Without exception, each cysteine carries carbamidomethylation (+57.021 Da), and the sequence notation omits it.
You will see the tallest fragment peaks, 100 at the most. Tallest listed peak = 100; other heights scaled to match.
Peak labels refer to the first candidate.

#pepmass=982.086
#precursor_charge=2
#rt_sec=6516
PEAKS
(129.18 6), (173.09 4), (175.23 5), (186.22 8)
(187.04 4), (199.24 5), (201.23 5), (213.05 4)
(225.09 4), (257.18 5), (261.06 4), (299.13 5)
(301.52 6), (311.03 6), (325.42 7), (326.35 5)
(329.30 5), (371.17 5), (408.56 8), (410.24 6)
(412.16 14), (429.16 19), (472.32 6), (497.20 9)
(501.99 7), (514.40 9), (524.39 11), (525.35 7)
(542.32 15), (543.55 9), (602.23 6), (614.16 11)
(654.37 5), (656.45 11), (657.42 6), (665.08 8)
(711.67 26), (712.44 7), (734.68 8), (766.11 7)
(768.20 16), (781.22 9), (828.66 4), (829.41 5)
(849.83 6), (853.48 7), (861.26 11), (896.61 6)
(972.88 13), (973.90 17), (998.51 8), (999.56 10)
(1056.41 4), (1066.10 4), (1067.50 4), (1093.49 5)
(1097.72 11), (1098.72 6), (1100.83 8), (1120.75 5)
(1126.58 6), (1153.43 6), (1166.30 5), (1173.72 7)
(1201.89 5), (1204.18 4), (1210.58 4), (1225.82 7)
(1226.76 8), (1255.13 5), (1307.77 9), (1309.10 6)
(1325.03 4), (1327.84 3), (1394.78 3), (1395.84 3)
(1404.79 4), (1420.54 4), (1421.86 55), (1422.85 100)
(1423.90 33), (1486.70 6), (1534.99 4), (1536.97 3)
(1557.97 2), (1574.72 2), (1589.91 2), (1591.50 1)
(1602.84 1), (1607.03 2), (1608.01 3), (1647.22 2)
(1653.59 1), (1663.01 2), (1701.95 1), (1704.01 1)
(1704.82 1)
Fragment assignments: 175.23 y1, 472.32 y4, 656.45 y6, 998.51 y9, 1097.72 y10, 1225.82 y11, 1421.86 y13, 711.67 y13++, 1534.99 y14, 768.20 y14++, 173.09 b2, 429.16 b5, 542.32 b6, 1307.77 b13, 853.48 y8-NH3, 1404.79 y13-NH3, 1701.95 y16-H2O, 412.16 b5-NH3, 524.39 b6-H2O, 514.40 a6, 972.88 p-H2O++, 973.90 p-NH3++, 1098.72 y10 M+1
Best candidate: TAANALPVKVQVDAILALR - 99%
Modifications: none
Formula: C88H155N25O25
Calculated mass: 1962.1626 Da
Bond coverage: 9 of 18
Protein: Vitellogenin 5 precursor (vtg5, A0A8M1N6R0)
Position in protein: 505-523
Organism: Danio rerio
Observed mass: 1962.157 Da

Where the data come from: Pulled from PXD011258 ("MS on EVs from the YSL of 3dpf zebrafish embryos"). Organism of origin: Danio rerio. The sample was digested using trypsin. Tandem mass spectra were obtained on LTQ Orbitrap by means of HCD fragmentation. Fragment masses are of low resolution, good to about 0.5 m/z.